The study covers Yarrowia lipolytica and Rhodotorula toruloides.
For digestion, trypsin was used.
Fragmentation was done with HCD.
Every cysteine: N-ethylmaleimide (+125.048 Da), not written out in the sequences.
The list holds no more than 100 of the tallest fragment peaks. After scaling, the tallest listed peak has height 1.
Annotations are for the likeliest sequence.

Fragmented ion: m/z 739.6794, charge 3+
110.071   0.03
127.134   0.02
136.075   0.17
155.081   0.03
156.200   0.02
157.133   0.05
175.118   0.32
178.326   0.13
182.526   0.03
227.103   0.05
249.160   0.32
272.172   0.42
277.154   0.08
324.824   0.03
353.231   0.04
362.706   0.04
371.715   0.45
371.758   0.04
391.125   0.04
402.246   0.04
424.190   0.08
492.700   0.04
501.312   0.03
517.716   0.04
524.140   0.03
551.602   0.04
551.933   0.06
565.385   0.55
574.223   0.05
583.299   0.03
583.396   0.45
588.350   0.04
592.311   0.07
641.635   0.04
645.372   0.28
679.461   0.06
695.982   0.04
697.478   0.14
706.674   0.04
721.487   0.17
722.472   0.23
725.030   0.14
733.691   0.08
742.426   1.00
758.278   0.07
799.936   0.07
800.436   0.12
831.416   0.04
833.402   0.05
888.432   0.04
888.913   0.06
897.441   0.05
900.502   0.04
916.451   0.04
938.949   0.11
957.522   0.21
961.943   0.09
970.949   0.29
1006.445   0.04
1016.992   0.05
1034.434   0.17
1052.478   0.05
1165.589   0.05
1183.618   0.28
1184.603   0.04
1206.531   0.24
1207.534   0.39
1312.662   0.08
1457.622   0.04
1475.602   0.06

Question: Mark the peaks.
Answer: y1 +R = 175.118; y3 +NL = 402.246; y4 +V = 501.312; y5 +S = 588.350; y6 +G = 645.372; y7 +P = 742.426; y7 2+ = 371.715; y9 +GT = 900.502; y10 +G = 957.522; y12 +PE = 1183.618; y12 2+ = 592.311; y13 +E = 1312.662; y16 2+ +DTH = 833.402; y17 2+ +Q = 897.441; y18 2+ +M(+15.99) = 970.949; y19 2+ +Y = 1052.478; b2 +LY = 277.154; b3 +M(+15.99) = 424.190; b8 = 1034.434; b8 2+ = 517.716; b13 = 1475.602; y7-H2O 2+ = 362.706; y12-H2O = 1165.589; y12-H2O 2+ = 583.299; y17-H2O 2+ = 888.432; y17-NH3 2+ = 888.913; y18-CH4SO 2+ = 938.949; y18-H2O 2+ = 961.943; b13-H2O = 1457.622; a2 = 249.160; precursor-H2O 3+ = 733.691; internal EP = 227.103; H immonium = 110.071; Y immonium = 136.075

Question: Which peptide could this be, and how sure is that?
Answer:
- LYM(+15.99)QDTHEPEGGTPGSVNLR (almost certain, 99%)

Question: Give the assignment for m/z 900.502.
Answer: The signal at m/z 900.502 is annotated y9: the last 9 residues (GTPGSVNLR), charge 1+.

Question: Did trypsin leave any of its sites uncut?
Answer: No missed cleavages.

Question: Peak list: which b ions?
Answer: b2, b3, b8 and b13.